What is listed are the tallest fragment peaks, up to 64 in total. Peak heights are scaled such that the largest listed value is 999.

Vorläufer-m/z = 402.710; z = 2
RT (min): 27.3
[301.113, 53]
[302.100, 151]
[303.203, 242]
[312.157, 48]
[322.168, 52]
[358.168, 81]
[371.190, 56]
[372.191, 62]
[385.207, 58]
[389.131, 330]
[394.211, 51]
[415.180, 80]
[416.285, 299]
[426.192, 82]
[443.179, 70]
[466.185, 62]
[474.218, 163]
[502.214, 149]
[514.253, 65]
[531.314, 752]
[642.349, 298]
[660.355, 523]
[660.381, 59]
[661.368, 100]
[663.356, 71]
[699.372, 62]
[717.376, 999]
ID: SGEDIVGK, 99%
Formula: C33H57N9O14; Share of listed intensity explained: 83%; Bond coverage: 5 of 7; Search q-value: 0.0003
Marked peaks:
[301.113, 53] = unassigned
[302.100, 151] = internal-GED
[303.203, 242] = y3+
[312.157, 48] = unassigned
[322.168, 52] = y6-NH3++
[358.168, 81] = unassigned
[371.190, 56] = unassigned
[372.191, 62] = unassigned
[385.207, 58] = internal-DIVG
[389.131, 330] = b4+
[394.211, 51] = unassigned
[415.180, 80] = internal-GEDI
[416.285, 299] = y4+
[426.192, 82] = unassigned
[443.179, 70] = unassigned
[466.185, 62] = unassigned
[474.218, 163] = a5+
[502.214, 149] = b5+
[514.253, 65] = unassigned
[531.314, 752] = y5+
[642.349, 298] = y6-H2O+
[660.355, 523] = y6+
[660.381, 59] = unassigned
[661.368, 100] = unassigned
[663.356, 71] = unassigned
[699.372, 62] = y7-H2O+
[717.376, 999] = y7+

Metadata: Enzyme used for proteolysis: trypsin. For these measurements the instrument was timsTOF HT.